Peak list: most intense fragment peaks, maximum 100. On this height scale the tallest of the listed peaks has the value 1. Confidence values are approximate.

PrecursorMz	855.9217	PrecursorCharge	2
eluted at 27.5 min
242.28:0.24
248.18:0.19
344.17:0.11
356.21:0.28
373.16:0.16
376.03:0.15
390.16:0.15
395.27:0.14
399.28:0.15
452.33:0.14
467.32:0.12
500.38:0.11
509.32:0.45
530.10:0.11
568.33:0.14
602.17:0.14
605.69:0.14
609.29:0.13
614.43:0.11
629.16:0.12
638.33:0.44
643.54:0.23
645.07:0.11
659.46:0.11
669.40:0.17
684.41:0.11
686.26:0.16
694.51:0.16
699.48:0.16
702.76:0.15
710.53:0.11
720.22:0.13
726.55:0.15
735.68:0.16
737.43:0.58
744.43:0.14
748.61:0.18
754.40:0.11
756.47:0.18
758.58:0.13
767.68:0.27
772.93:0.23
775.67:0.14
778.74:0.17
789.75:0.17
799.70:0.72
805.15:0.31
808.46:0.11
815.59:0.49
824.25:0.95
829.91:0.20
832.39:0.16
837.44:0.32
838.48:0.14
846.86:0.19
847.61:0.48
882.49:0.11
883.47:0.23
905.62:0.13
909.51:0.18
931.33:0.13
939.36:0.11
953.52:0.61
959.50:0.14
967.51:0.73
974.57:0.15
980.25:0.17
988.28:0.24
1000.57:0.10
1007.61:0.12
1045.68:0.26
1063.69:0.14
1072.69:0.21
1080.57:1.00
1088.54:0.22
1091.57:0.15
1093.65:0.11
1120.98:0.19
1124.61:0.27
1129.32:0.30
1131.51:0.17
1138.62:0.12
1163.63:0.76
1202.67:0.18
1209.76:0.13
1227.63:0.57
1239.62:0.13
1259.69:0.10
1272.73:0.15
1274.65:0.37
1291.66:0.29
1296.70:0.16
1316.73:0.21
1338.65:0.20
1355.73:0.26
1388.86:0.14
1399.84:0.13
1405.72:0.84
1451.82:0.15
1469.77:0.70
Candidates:
1. IKNQM(+15.99)LDDVEGGFTK (99%)
Precursor mass error: -0.3 ppm; Backbone bonds with an ion: 12 of 14; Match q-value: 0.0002
Fragment ions: 248.18 y2; 395.27 y3; 452.33 y4; 509.32 y5; 638.33 y6; 737.43 y7; 967.51 y9; 1080.57 y10; 1227.63 y11; 1355.73 y12; 1469.77 y13; 799.70 y14^2; 242.28 b2; 356.21 b3; 744.43 b6; 974.57 b8; 1202.67 b10; 1259.69 b11; 1316.73 b12; 1338.65 y12-NH3; 467.32 b4-NH3; 614.43 b5-NH3 or y11^2

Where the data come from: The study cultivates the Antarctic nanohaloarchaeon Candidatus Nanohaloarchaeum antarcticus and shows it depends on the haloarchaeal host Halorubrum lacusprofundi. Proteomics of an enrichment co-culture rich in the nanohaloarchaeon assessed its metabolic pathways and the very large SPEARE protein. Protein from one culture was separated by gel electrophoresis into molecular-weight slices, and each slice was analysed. Sample details: run type: fraction series; organism: Candidatus Nanohaloarchaeum antarcticus with Halorubrum lacusprofundi (enrichment co-culture); material: cells (whole cell protein extract); extract: SDS-PAGE gel slice, in-gel trypsin digest; fraction: gel slice 95-175 kDa. Proteins were subjected to digestion with trypsin. Instrument used: Orbitrap Fusion Lumos. Fragment tolerance: 0.5 m/z.